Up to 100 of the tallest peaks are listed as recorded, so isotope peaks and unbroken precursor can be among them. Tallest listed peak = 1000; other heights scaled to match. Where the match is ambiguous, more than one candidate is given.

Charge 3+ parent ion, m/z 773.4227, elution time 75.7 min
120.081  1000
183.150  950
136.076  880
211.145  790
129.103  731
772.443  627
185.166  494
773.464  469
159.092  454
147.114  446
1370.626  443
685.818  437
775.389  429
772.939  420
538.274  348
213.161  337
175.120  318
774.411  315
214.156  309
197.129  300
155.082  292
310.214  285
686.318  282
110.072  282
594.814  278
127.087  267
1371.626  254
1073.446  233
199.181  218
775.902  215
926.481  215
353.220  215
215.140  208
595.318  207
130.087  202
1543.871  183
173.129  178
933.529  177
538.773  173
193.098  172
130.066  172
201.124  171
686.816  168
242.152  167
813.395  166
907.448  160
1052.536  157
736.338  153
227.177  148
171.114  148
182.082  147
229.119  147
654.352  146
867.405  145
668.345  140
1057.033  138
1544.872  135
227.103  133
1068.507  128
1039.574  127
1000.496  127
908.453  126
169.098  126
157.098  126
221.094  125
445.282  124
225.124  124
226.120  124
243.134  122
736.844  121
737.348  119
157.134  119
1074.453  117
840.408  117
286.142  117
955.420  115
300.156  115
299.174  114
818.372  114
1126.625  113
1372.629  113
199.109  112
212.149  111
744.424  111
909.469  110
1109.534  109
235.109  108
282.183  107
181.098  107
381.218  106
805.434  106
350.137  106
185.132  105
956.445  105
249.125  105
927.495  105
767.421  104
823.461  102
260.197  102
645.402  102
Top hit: QLGVEFTPLAESIKETVESLK
Conf.: 0.90
Calculated monoisotopic mass: 2317.2417 Da
Bond coverage: 7 of 20
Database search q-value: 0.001
What each peak is:
120.081	imm F
129.103	y1-H2O
147.114	y1
775.389	b7
214.156	a2
130.087	y1-NH3
1543.871	y14
933.529	y8
242.152	b2
1544.872	y14 isotope
225.124	b2-NH3
299.174	b3
381.218	b4-NH3
805.434	y7
767.421	precursor-H2O 3+
260.197	y2

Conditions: Digestion was done with trypsin. Fragmentation was done with HCD.